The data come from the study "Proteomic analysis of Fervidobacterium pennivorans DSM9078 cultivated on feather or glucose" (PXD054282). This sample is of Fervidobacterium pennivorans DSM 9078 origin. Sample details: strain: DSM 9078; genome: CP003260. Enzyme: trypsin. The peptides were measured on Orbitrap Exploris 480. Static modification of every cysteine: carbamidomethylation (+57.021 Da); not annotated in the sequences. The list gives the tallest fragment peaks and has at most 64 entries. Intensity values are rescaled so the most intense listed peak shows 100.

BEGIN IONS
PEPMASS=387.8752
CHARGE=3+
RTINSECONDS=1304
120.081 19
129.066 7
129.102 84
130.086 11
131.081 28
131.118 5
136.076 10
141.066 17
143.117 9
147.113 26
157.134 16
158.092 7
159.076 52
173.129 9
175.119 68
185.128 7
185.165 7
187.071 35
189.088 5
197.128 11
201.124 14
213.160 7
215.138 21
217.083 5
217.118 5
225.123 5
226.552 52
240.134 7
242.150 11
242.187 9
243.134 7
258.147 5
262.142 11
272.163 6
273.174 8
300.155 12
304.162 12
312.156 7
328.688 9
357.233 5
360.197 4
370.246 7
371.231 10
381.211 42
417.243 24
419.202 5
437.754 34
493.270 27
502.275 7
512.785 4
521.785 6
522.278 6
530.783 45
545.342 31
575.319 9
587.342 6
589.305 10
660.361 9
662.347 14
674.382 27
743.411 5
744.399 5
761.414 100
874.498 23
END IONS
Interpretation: TGEISEKLER, 0.99
Calculated monoisotopic mass: 1160.6037 Da | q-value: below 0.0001 | Organism: Fervidobacterium pennivorans | Neutral mass: 1160.604 Da
Assignments: 175.119 [y1], 304.162 [y2], 417.243 [y3], 545.342 [y4], 273.174 [y4++], 674.382 [y5], 761.414 [y6], 381.211 [y6++], 874.498 [y7], 437.754 [y7++], 502.275 [y8++], 530.783 [y9++], 159.076 [b2], 158.092 [y1-NH3], 328.688 [y5-H2O++], 743.411 [y6-H2O], 493.270 [y8-H2O++], 521.785 [y9-H2O++], 522.278 [y9-NH3++], 141.066 [b2-H2O], 131.081 [a2], 173.129 [internal IS-CO], 187.071 [internal GE], 189.088 [internal SE-CO], 201.124 [internal IS], 215.138 [internal EI-CO], 217.083 [internal SE], 225.123 [internal EI-H2O], 240.134 [internal EK-H2O], 242.187 [internal KL], 243.134 [internal EI], 258.147 [internal EK], 300.155 [internal GEI], 371.231 [internal EKL]